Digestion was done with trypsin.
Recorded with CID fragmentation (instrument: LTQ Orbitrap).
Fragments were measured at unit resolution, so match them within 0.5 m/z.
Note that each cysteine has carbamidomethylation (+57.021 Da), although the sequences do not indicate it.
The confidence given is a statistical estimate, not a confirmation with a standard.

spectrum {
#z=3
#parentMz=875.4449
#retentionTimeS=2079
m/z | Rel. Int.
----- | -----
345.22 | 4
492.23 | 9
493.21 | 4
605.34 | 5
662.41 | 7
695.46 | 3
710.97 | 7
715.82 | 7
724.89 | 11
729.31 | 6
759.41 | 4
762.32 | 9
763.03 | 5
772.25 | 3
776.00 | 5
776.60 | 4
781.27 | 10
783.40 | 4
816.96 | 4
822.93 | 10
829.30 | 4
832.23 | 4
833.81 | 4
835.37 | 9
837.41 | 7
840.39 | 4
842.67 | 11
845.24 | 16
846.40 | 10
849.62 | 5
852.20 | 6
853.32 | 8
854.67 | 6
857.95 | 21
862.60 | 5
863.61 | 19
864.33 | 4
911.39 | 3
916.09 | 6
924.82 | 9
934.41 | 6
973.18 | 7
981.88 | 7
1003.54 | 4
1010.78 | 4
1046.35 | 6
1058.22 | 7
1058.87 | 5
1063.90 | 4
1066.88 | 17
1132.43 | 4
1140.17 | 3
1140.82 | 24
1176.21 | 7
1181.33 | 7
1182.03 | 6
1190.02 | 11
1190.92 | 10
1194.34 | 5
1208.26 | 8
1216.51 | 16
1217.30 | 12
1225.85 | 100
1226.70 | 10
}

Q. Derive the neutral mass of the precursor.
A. Multiplying (m/z − 1.00728) by 3 gives a neutral mass of 2623.313 Da.

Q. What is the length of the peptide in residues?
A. Peptide length = 24 residues.

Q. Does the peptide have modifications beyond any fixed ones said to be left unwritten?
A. Yes: oxidation on M21.

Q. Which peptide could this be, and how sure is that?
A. IENHQGVQNIDSIIEASNGIM(+15.99)VAR
Posterior probability: 99%

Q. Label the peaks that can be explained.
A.
345.22: y3
492.23: y4
776.60: y7
863.61: y8
934.41: y9
724.89: b13²⁺
781.27: b14²⁺
924.82: b17²⁺
1066.88: b20²⁺
1140.82: b21²⁺
1190.02: b22²⁺
1225.85: b23²⁺
759.41: y7-NH3
1003.54: b9-NH3
493.21: y4 M+1

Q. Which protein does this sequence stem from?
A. Pyruvate kinase 1 (PYK1, P30615), residues 240 to 263; the same sequence is also encoded elsewhere (other genes: 1).

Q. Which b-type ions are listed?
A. b13, b14, b17, b20, b21, b22 and b23.